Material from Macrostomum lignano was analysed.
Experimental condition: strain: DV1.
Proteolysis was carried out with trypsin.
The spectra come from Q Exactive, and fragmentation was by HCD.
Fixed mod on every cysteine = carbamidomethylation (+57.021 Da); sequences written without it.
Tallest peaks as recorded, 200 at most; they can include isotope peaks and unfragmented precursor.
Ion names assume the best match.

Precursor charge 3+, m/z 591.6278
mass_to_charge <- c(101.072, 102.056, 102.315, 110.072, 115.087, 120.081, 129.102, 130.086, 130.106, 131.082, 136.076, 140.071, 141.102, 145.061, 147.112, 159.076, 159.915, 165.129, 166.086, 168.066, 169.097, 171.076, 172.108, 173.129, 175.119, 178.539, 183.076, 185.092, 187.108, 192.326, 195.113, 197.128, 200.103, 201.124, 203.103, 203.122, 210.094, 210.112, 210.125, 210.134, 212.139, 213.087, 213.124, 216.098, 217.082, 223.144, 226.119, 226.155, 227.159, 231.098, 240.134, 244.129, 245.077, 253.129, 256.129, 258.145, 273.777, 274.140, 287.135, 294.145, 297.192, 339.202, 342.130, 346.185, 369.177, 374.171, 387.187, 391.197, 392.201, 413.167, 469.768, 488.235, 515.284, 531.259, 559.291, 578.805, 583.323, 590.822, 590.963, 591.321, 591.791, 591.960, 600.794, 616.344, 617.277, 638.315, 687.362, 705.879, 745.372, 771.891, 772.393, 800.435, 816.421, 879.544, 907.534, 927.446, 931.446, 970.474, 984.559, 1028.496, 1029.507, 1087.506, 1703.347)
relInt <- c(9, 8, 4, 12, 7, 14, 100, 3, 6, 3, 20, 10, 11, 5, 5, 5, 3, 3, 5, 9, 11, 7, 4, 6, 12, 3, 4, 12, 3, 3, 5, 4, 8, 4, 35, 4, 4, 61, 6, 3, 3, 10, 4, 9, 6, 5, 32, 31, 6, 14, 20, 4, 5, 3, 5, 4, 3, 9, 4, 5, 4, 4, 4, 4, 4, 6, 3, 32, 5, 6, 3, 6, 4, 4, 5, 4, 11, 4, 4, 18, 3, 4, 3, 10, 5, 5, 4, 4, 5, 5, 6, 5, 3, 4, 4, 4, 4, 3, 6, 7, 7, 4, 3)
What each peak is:
  166.09 y_1
  294.15 y_2
  391.20 y_3
  616.34 y_5
  816.42 y_7
  931.45 y_8
  1028.50 y_9
  578.81 y_10 2+
  771.89 y_13 2+
  231.10 b_2
  488.24 b_4
  617.28 b_5
  745.37 b_6
  374.17 y_3-NH3
  213.09 b_2-H2O
  203.10 a_2
  297.19 int(APK)
  342.13 int(PDE)
  369.18 int(EKE-H2O)
  387.19 int(EKE)
  413.17 int(PDEA)
  515.28 int(KEEK)
  638.32 int(PDEAPK)
  101.07 imm(Q)
  102.06 imm(E)
  120.08 imm(F)
  392.20 y_3 M+1
  772.39 y_13 2+ M+1
  1029.51 y_9 M+1
Top candidate: TEKEEKPDEAPKPQF - 99%
Molecular formula: C78H121N19O28; Calculated mass: 1771.8628 Da; Matched intensity: 27%; Protein match: Ig-like domain-containing protein (A0A1I8I158); Organism: Macrostomum lignano; Specificity: one end was not made by the enzyme; Residues whose order the peaks leave open: T1-E2, K3-E4, E9-A10, P11-K12